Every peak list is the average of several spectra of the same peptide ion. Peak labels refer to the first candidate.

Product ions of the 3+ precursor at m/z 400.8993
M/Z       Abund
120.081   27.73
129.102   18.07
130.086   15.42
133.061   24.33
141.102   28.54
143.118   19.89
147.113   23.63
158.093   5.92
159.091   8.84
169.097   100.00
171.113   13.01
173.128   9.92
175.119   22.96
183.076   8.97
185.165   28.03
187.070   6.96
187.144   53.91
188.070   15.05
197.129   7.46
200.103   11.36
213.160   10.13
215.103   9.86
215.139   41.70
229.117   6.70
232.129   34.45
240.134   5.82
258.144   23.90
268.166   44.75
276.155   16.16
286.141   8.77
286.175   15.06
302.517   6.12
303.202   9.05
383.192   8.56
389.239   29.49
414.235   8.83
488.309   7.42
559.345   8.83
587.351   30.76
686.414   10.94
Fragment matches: a2 = 187.144, b3-H2O = 268.166, b2 = 215.139, y3 = 389.239, y2-H2O = 258.144, y1 = 147.113, y1-H2O = 129.102, y2 = 276.155, y1-NH3 = 130.086, b3 = 286.175, b4 = 414.235, y5 = 559.345, int DAV = 286.141, b2-H2O = 197.129, y4 = 488.309
First choice: TLAQIDAVLEK
How sure: 0.99
Modifications: none; Chemical formula: C53H93N13O18; Calculated monoisotopic mass: 1199.6762 Da; Source protein: RutC family protein YoaB (yoaB, P0AEB7); Position in protein: 42-52; Protein's organism: Escherichia coli; Residues whose order the peaks leave open: T1-L2, I5-D6

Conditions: Source organism: Escherichia coli. MS2 fragmentation method: HCD.